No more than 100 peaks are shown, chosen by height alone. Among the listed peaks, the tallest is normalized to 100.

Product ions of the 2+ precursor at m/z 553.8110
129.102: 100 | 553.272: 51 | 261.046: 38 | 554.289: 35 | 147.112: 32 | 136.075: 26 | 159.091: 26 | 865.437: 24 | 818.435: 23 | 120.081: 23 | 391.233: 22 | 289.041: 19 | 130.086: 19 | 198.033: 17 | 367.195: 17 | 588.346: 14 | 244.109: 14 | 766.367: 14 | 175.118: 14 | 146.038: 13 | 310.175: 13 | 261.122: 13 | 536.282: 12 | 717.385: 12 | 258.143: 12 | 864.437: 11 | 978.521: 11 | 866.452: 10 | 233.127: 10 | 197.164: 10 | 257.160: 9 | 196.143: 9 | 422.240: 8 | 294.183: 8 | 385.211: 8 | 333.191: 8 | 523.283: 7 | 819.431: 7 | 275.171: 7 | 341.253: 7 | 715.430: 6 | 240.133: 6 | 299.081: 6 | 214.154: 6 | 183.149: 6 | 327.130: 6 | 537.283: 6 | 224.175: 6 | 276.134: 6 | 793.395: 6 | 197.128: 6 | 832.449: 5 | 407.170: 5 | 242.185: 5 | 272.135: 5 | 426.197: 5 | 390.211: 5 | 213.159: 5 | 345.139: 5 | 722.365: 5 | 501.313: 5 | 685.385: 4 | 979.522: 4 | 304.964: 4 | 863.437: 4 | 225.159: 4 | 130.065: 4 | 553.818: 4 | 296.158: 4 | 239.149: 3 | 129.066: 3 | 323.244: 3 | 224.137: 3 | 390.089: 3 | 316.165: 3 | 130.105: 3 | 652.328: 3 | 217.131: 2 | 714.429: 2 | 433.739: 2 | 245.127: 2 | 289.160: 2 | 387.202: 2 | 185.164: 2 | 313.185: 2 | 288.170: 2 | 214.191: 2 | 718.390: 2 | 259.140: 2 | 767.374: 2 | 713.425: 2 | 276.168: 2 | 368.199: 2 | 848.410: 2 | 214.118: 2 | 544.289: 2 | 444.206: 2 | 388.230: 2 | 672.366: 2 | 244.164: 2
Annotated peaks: 147.11 y1 +K | 275.17 y2 +Q | 422.24 y3 +F | 523.28 y4 +T | 652.33 y5 +E | 766.37 y6 +N | 865.44 y7 +V | 978.52 y8 +L | 242.19 b2 +KL | 341.25 b3 +V | 685.39 b6 +NET | 832.45 b7 +F | 129.10 y1-H2O | 130.09 y1-NH3 | 257.16 y2-H2O | 258.14 y2-NH3 | 848.41 y7-NH3 | 224.18 b2-H2O | 225.16 b2-NH3 | 323.24 b3-H2O | 214.19 a2 | 327.13 internal-NET-H2O | 345.14 internal-NET | 444.21 internal-VNET | 120.08 imm(F) | 130.11 y1-H2O 13C | 767.37 y6 13C | 979.52 y8 13C
Proposed peptide: KLVNETFQK [99%]
PTMs: none | Chemical formula: C50H83N13O15 | Precursor error: -5.2 ppm | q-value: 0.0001 | Protein: Nipped-B-like protein (Nipbl, Q6KCD5) | Location: 1898-1906 | Precursor neutral mass: 1105.607 Da

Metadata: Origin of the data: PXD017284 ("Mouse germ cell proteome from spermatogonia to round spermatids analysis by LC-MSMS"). Derived from Mus musculus. Sample details: material: male germ cells; fraction: fraction 3. The proteins had been digested by trypsin. The spectra come from Q Exactive HF, and fragmentation was by HCD.